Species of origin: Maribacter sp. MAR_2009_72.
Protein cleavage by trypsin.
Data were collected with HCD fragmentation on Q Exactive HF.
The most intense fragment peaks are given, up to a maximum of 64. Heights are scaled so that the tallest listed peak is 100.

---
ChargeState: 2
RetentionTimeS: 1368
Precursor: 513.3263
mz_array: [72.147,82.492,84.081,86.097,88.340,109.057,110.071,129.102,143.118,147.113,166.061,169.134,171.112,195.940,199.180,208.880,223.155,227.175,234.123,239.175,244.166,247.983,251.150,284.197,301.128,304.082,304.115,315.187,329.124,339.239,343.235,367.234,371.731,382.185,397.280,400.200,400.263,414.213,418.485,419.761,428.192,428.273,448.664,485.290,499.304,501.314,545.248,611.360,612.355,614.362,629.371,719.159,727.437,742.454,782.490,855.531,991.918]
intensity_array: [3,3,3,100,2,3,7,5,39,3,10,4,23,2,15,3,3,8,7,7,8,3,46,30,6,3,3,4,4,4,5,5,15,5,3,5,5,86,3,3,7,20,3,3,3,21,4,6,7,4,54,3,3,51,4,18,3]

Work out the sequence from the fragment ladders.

The precursor ion at m/z 513.3263 carries charge 2+, so its neutral mass is 1024.638 Da.

The y series is read from the C-terminus and starts from water plus a proton (19.018):
y1 147.113: +128.095 = K
y2 244.166: +97.053 = P
y3 400.263: +156.097 = R
y4 501.314: +101.051 = T
y5 629.371: +128.057 = Q
y6 742.454: +113.083 = L/I
y7 855.531: +113.077 = L/I
Taking the last y ion from MH+ leaves 170.11 = possibly A + V, or G + L/I

b series, N-terminal end first, starting from the mass of a proton (1.007):
b2 171.112: +170.105 = possibly A + V, or G + L/I
b3 284.197: +113.085 = L/I
b4 397.280: +113.083 = L/I
b(n) 782.490: +385.210 = an unresolved gap
Remainder from the last b ion to MH+ minus water: 225.14 = possibly K + P

The steps fix <gap 170.105>LLQTRPK, where a mass stands for residues that they leave open. Each L may be isoleucine.

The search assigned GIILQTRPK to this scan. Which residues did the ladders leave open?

GI weighs 170.106, for the gap of 170.105.
Whole peptide: calculated 1024.639 Da, measured 1024.638.

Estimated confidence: 99%
Assigned peaks: immonium K-NH3 at 84.081; immonium L/I at 86.097; y1-H2O at 129.102; a2 at 143.118; y1 at 147.113; b2 at 171.112; internal-II-CO at 199.180; internal-II at 227.175; y2 at 244.166; b3 at 284.197; y5²⁺ at 315.187; y6²⁺ at 371.731; b4 at 397.280; y3 at 400.263; y7-NH3²⁺ at 419.761; y7²⁺ at 428.273; y4 at 501.314; y5-H2O at 611.360; y5 at 629.371; y6 at 742.454; b7 at 782.490; y7 at 855.531